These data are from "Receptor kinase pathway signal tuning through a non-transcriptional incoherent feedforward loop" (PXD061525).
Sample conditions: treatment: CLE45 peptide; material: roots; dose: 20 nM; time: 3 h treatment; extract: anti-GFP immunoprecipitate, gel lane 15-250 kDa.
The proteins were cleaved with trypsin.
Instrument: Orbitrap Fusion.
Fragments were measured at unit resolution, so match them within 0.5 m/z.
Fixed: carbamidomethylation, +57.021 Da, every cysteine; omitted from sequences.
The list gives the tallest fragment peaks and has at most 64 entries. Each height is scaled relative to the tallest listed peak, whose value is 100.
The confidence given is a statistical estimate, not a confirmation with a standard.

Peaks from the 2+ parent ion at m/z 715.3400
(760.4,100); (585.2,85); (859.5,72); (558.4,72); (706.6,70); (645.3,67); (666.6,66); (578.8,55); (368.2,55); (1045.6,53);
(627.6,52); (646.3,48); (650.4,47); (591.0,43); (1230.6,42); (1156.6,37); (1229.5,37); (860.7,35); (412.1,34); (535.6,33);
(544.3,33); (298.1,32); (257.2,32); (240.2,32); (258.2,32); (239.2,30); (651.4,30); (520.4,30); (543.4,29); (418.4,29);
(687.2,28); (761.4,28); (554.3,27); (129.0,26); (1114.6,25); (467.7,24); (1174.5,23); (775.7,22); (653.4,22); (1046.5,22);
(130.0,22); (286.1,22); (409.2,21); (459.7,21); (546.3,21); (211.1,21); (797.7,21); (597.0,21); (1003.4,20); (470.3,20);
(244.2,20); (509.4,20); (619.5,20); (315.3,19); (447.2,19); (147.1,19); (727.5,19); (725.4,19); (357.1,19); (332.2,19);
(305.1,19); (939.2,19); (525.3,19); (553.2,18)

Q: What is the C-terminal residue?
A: K, that is, lysine.

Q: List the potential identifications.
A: QQQWVDSPEGQK - near certain

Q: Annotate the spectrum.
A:
| m/z | ion |
|---|---|
| 147.1 | y1 +K |
| 332.2 | y3 +GQ |
| 558.4 | y5 +PE |
| 645.3 | y6 +S |
| 760.4 | y7 +D |
| 859.5 | y8 +V |
| 1045.6 | y9 +W |
| 257.2 | b2 +QQ |
| 315.3 | y3-NH3 |
| 239.2 | b2-H2O |
| 240.2 | b2-NH3 |
| 368.2 | b3-NH3 |
| 553.2 | b4-H2O |
| 554.3 | b4-NH3 |
| 653.4 | b5-NH3 |
| 543.4 | a4 |
| 706.6 | prec-H2O++ |
| 761.4 | y7 iso1 |
| 860.7 | y8 iso1 |
| 1046.5 | y9 iso1 |

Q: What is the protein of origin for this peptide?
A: DExH-box ATP-dependent RNA helicase DExH3 (At1g48650, F4HYJ7), residues 280 to 291; the same sequence is also encoded elsewhere (other genes: 2).

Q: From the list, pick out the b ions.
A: b2.

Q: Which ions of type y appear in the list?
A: y1, y3, y5, y6, y7, y8 and y9.